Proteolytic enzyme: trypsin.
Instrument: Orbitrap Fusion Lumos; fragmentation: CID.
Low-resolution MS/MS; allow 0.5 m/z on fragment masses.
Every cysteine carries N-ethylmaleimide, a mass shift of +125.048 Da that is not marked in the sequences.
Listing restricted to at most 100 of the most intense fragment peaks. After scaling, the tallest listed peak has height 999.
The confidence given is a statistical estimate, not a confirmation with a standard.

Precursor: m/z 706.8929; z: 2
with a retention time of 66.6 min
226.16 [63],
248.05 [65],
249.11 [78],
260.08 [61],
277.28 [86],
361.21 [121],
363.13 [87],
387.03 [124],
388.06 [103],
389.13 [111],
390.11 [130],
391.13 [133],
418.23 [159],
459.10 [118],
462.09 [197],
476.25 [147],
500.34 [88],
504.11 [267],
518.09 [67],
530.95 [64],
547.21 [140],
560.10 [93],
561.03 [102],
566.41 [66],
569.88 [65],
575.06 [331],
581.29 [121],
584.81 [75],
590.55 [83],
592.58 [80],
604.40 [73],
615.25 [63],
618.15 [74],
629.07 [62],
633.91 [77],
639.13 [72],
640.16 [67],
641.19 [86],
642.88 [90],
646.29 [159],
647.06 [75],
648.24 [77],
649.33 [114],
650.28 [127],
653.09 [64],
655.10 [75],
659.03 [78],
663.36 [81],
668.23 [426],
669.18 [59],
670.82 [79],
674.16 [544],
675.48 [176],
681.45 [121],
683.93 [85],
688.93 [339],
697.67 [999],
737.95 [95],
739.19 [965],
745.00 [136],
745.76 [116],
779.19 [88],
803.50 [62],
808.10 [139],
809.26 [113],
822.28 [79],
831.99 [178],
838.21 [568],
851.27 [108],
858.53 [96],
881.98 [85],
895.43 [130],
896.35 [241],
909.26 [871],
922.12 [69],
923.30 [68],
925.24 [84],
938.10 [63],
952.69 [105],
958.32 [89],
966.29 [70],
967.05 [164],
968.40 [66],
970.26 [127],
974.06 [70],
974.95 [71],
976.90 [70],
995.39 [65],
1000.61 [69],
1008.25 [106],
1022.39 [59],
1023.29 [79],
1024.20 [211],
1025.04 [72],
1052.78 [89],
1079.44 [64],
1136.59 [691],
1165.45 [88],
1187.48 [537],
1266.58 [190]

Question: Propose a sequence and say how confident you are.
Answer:
1. IYGGLAVASYGITK (secure, 99%)

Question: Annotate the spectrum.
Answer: 248.05 = y2, 249.11 = a2, 361.21 = y3 or y7-H2O++, 363.13 = a4, 391.13 = b4, 418.23 = y4, 504.11 = b5, 547.21 = a6, 575.06 = b6, 581.29 = y5, 650.28 = y13++ or y6-H2O, 668.23 = y6, 669.18 = y6 iso1, 674.16 = b7, 697.67 = p-H2O++, 739.19 = y7, 838.21 = y8, 909.26 = y9, 995.39 = b10, 1022.39 = y10, 1079.44 = y11, 1136.59 = y12, 1165.45 = b12, 1266.58 = b13